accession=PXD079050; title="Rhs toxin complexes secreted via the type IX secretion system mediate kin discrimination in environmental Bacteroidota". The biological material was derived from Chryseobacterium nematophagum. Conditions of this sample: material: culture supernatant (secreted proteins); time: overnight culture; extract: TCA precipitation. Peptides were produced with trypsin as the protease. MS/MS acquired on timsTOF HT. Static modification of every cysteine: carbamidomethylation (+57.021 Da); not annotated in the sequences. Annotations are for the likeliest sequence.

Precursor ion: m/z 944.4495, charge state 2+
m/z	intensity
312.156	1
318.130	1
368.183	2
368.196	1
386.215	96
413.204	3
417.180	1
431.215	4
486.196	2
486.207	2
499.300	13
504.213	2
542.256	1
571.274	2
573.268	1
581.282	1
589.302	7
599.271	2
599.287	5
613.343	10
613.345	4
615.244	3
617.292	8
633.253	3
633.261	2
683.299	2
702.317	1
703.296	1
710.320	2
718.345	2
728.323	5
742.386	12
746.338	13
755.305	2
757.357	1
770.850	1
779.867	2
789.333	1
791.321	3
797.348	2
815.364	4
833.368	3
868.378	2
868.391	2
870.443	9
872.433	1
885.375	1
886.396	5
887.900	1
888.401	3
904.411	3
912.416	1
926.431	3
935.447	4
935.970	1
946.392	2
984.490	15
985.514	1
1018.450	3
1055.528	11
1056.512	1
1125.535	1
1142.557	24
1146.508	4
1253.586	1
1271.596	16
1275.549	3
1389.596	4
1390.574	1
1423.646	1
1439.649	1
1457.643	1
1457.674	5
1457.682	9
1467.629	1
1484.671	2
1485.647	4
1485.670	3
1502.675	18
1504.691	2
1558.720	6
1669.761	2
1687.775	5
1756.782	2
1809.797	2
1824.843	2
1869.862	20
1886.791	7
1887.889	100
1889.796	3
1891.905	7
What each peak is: 312.156 [b3-H2O]; 318.130 [int(SET)]; 386.215 [y3]; 413.204 [b4-H2O]; 417.180 [int(ETW)]; 431.215 [b4]; 486.196 [int(NQEN)]; 499.300 [y4]; 504.213 [int(SETW)]; 589.302 [a5]; 599.287 [b5-H2O]; 613.343 [y5]; 617.292 [b5]; 718.345 [a6]; 728.323 [b6-H2O]; 742.386 [y6]; 746.338 [b6]; 779.867 [y13++]; 815.364 [b7-H2O]; 833.368 [b7]; 870.443 [y7]; 886.396 [b8-H2O]; 887.900 [y15++]; 888.401 [y15++ iso1]; 904.411 [b8]; 935.447 [prec-H2O++]; 984.490 [y8]; 1018.450 [b9]; 1055.528 [y9]; 1125.535 [y10-NH3]; 1142.557 [y10]; 1146.508 [b10]; 1253.586 [y11-H2O]; 1271.596 [y11]; 1275.549 [b11]; 1389.596 [b12]; 1457.674 [y12]; 1484.671 [b13-H2O]; 1485.647 [b13-NH3]; 1485.670 [b13-H2O iso1]; 1502.675 [b13]; 1558.720 [y13]; 1669.761 [y14-H2O]; 1687.775 [y14]; 1756.782 [y15-H2O]; 1887.889 [prec]
Hits:
#1 ISETWESANQENIPNR - 99%
Elemental formula: C79H122N24O30
Calculated mass: 1886.8759 Da
Intensity explained: 80%
Cleavages seen: 13 of 15
Stretches of unproven order: P14-R16